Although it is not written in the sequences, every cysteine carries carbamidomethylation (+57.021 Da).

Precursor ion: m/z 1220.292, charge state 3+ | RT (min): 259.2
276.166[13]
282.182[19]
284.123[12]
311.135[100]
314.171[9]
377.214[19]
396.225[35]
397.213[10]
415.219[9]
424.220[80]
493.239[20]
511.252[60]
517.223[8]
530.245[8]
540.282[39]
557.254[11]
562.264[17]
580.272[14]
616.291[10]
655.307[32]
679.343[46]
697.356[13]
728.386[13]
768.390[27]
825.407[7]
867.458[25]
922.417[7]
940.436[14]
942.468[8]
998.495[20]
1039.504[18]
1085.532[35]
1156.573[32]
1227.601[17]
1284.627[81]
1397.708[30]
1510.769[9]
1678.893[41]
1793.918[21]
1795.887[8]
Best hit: [Gln->pyro-Glu]-QQALSSVQDVDVVVSDLVDPALLGAASMVLDYTTR 99%
Chemical formula: C159H260N40O56S
Theoretical neutral mass: 3657.8448 Da
From protein: Bifunctional UDP-N-acetylglucosamine 2-epimerase/N-acetylmannosamine kinase (GNE, Q9Y223)
Residues: 685-719
Precursor neutral mass: 3657.854 Da
Order not shown by the fragments: Q1-A3, S6-V7, D11-V18, P20-A21, T34-R35
Annotation: y2 = 276.166; int(PAL) = 282.182; int(DPA) = 284.123; b3 = 311.135; int(VDV) = 314.171; y3 = 377.214; a4 = 396.225; int(VSDL) = 415.219; b4 = 424.220; b5-18 = 493.239; b5 = 511.252; y4 = 540.282; b6-18 = 580.272; y5 = 655.307; b7-18 = 679.343; b7 = 697.356; y6 = 768.390; b8 = 825.407; y7 = 867.458; b9-18 = 922.417; b9 = 940.436; y8 = 998.495; b10 = 1039.504; y9 = 1085.532; y10 = 1156.573; y11 = 1227.601; y12 = 1284.627; y13 = 1397.708; y14 = 1510.769; y16 = 1678.893; y17 = 1793.918

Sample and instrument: The origin of the sample is Homo sapiens. Sample details: material: cell line; strain: OVCAR5. Protease for the digest: trypsin. The fragmentation method was HCD.